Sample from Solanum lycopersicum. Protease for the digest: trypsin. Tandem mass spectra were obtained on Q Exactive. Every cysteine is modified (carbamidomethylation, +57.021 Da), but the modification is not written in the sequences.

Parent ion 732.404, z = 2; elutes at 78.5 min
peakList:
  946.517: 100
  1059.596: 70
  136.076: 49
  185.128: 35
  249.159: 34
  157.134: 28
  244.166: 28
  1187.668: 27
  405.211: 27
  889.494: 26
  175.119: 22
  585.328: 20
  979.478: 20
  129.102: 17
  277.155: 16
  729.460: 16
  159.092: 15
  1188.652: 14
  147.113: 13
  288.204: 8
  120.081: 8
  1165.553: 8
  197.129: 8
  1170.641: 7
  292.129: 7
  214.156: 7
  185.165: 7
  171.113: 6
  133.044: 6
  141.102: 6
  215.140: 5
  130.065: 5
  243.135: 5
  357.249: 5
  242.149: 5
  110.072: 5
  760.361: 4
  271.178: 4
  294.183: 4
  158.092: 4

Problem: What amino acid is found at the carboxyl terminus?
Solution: Arginine, written R.

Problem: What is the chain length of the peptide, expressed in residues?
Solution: Number of residues: 12.

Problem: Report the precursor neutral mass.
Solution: 1462.793 Da, the result of (m/z minus 1.00728) times 2.

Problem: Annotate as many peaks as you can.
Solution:
  175.119 y1
  288.204 y2
  729.460 y6
  889.494 y7
  946.517 y8
  1059.596 y9
  1187.668 y10
  277.155 b2
  405.211 b3
  158.092 y1-NH3
  271.178 y2-NH3
  1170.641 y10-NH3
  585.328 y10-H2O++
  249.159 a2
  171.113 int. LG
  214.156 int. QL-CO
  242.149 int. QL
  292.129 int. YQ
  133.044 imm(C(cam))
  136.076 imm(Y)

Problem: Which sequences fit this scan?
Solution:
1) LYQLGCTNLILR	99%

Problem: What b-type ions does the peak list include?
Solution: b2 and b3.

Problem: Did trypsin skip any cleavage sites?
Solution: Zero missed sites.